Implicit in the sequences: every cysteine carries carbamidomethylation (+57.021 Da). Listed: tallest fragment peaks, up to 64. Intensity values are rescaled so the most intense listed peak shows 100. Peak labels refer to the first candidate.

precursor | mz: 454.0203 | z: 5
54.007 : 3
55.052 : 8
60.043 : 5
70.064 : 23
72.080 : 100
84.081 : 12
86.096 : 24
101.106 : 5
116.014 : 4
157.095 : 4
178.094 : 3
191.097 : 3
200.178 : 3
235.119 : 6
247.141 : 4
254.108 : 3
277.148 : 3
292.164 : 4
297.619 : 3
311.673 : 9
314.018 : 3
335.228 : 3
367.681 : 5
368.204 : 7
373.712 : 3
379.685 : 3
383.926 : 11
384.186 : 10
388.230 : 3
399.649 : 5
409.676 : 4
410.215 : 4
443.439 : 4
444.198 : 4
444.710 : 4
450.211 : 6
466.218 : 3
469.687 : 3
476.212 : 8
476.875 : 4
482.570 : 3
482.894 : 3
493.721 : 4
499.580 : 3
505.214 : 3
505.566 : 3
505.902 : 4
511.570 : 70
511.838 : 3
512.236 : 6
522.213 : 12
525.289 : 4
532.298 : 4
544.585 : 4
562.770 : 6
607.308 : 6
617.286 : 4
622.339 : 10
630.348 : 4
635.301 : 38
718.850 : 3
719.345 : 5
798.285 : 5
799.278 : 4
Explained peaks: none
What it could be: not identified
Precursor neutral mass: 2265.065 Da

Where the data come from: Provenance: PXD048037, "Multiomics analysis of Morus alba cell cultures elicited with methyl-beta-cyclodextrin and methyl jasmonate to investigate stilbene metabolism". The origin of the sample is Morus alba. Conditions of this sample: material: suspension culture cells; extract: total protein, phenol extraction, tryptic digest; treatment: control (unelicited); time: 24 h. Proteolytic enzyme: trypsin. Instrument: 6550 iFunnel Q-TOF LC/MS (fragmentation by CID).